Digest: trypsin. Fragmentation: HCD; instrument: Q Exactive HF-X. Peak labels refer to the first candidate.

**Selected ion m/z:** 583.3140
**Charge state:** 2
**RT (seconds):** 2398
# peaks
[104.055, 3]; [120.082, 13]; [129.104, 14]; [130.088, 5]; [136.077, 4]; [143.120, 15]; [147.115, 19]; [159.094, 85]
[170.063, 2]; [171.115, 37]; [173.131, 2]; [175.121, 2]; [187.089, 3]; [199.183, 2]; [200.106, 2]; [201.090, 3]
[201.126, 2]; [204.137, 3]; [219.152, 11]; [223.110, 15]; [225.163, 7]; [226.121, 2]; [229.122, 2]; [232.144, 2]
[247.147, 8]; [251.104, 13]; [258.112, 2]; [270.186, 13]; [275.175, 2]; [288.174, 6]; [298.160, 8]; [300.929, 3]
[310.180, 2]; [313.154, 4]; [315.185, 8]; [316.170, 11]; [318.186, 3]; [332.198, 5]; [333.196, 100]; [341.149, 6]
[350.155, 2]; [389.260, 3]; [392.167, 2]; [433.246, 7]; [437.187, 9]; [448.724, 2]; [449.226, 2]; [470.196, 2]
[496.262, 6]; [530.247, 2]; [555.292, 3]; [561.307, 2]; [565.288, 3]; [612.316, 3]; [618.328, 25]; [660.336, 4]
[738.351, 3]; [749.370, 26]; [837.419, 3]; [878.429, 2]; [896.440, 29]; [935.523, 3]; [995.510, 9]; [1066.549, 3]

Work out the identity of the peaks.
- 147.115: y1
- 204.137: y2
- 275.175: y3
- 332.198: y4
- 433.246: y5
- 561.307: y6
- 618.328: y7
- 749.370: y8
- 896.440: y9
- 448.724: y9^2
- 995.510: y10
- 1066.549: y11
- 171.115: b2
- 270.186: b3
- 129.104: y1-18
- 130.088: y1-17
- 878.429: y9-18
- 143.120: a2
- 318.186: int(AVF)
- 449.226: int(AVFM)
- 104.055: imm. M
- 120.082: imm. F

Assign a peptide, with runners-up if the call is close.
VAVFMGQTGAGK - secure